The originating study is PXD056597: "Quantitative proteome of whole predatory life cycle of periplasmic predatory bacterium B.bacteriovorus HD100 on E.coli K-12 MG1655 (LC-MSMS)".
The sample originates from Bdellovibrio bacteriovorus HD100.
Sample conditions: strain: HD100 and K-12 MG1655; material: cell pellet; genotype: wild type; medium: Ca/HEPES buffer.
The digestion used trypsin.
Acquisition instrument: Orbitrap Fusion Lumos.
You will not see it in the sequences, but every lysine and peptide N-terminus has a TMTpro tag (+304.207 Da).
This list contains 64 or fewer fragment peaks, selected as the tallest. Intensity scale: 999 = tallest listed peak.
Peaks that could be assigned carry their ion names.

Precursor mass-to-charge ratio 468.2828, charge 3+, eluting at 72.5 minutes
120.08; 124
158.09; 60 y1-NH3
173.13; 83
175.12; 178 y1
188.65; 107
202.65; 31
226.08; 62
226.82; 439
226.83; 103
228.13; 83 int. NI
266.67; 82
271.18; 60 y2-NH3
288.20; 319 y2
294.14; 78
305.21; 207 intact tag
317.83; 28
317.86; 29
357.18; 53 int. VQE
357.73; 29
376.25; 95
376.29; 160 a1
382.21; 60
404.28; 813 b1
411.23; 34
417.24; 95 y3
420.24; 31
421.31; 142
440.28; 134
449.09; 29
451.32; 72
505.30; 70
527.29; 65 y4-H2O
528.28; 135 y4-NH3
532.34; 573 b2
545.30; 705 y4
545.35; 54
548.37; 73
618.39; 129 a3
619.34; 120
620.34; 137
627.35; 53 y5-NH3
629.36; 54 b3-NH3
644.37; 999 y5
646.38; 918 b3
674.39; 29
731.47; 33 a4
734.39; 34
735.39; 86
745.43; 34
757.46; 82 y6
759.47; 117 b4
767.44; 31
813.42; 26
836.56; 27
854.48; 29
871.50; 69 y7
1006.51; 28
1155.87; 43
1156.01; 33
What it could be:
1. VQNIVQELR [99%]
Modified residues: only the fixed ones
Molecular formula: C55[13C]7H108N16[15N]2O18
Mass error: +0.1 ppm
Bond coverage: 8 of 8
Source protein: Transcription termination/antitermination protein NusA (nusA, Q6MMS7)
Position in protein: 264-272
Residues the ladder does not order: none